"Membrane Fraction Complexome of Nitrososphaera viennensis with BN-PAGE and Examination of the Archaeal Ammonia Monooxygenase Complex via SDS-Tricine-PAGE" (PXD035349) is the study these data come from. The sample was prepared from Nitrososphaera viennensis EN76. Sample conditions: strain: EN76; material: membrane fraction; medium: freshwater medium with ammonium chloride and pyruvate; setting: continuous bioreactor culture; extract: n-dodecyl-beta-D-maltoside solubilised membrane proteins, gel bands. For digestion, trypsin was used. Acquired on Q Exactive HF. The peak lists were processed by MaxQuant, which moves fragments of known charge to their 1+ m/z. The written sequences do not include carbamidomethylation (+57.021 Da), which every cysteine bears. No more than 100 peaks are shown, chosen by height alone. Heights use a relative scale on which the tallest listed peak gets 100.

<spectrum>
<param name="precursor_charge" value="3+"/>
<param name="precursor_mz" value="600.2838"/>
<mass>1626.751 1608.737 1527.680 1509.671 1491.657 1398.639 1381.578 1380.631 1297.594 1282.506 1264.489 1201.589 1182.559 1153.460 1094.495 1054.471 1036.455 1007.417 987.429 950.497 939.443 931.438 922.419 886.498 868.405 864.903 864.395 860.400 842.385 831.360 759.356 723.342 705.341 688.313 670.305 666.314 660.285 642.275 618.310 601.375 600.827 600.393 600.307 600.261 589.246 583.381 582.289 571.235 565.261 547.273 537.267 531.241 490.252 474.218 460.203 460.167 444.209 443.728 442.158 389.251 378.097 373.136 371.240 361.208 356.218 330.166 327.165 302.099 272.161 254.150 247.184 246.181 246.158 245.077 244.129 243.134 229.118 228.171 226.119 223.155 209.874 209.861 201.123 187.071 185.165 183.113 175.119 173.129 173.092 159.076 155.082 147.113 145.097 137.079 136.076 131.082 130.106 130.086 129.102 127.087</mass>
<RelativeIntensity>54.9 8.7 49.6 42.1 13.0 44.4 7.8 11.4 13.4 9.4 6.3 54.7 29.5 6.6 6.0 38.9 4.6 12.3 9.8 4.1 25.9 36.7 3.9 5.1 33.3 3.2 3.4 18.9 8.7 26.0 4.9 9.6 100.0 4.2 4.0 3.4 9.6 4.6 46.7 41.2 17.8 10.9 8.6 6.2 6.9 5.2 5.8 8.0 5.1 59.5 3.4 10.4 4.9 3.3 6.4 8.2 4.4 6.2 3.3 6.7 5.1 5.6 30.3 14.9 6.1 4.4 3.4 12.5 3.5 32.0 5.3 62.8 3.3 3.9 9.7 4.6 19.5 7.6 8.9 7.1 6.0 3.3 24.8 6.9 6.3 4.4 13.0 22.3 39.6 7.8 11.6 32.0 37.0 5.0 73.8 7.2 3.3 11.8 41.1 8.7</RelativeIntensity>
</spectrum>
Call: ATVETDKDAYSAGEDVK, probability 99%
Mods: none | Precursor mass error: +1.5 ppm | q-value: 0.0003 | Precursor neutral mass: 1797.830 Da | Order taken from the database: none
Identified fragments: 705.341: y7+, 136.076: imm. Y, 246.181: y2+, 547.273: y5+, 1626.751: y15+, 1527.680: y14+, 618.310: y6+, 1398.639: y13+, 1509.671: y14-H2O+, 129.102: y1-H2O+, 173.092: b2+, 1054.471: y10+, 145.097: a2+, 931.438: b9+, 868.405: y8+, 147.113: y1+, 254.150: b3-H2O+, 1182.559: y11+, 939.443: y9+, 201.123: internal-TV, 173.129: internal-TV-CO, 229.118: internal-VE, 860.400: b8+, 361.208: y3+, 1297.594: y12+, 302.099: internal-GED, 130.086: y1-NH3+, 155.082: b2-H2O+, 1380.631: y13-H2O+, 244.129: internal-DK, 1608.737: y15-H2O+, 842.385: b8-H2O+, 159.076: internal-SA, 228.171: y2-H2O+, 131.082: internal-SA-CO, 187.071: internal-DA, 460.203: internal-TDKD, 1094.495: b10+, 373.136: internal-AGED, 247.184: y2+ isotope, 137.079: imm. Y isotope, 490.252: y4+, 1036.455: y10-H2O+, 183.113: internal-TV-H2O, 330.166: internal-TVE, 688.313: y7-NH3+, 922.419: y9-NH3+, 245.077: internal-ED, 272.161: b3+, 864.395: y16++, 130.106: y1-H2O+ isotope, 474.218: internal-ETDK, 864.903: y16++ isotope